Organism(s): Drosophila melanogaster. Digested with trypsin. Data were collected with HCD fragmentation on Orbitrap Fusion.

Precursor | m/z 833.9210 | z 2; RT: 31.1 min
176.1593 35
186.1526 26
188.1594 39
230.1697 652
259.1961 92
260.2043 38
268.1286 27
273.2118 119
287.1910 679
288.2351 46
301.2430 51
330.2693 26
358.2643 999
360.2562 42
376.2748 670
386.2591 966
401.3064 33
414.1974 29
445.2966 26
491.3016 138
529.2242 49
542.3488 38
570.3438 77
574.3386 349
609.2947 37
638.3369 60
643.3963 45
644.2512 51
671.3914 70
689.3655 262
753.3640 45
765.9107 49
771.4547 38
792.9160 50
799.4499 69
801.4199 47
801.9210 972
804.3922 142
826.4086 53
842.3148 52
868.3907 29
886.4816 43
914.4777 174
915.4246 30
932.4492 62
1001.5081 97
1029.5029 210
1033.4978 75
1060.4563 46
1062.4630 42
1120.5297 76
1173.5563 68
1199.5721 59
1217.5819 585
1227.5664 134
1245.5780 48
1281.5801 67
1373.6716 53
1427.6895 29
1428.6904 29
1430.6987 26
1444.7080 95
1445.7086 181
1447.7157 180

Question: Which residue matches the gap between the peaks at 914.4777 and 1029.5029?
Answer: That is a gap of 115.0252, so it matches aspartate (D) (residue mass 115.0269).

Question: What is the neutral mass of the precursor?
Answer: Mass (neutral) 1665.827 Da, computed as (m/z − 1.00728) × 2.

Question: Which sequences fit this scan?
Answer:
1. (tmt)-GVPSTQDDM(ox)DK(tmt), 0.99

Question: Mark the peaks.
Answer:
230.17  whole tag
259.20  a1
287.19  b1
358.26  a2
376.27  y1
386.26  b2
414.20  internal-PSTQ
491.30  y2
529.22  internal-PSTQD
542.35  a4
570.34  b4
574.34  y3-CH4SO
638.34  y3
643.40  a5
644.25  internal-PSTQDD
671.39  b5
689.37  y4-CH4SO
753.36  y4
771.45  a6
799.45  b6
801.92  prec-CH4SO(2+)
804.39  y5-CH4SO
868.39  y5
886.48  a7
914.48  b7
932.45  y6-CH4SO
1001.51  a8
1029.50  b8
1033.50  y7-CH4SO
1120.53  y8-CH4SO
1217.58  y9-CH4SO
1227.57  b10-CH4SO
1281.58  y9

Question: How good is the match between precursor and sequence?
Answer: Since the calculated m/z is 833.9215, the error works out to -0.7 ppm.

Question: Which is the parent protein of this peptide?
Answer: LD30155p (lost, Q9VN21), residues 431 to 441.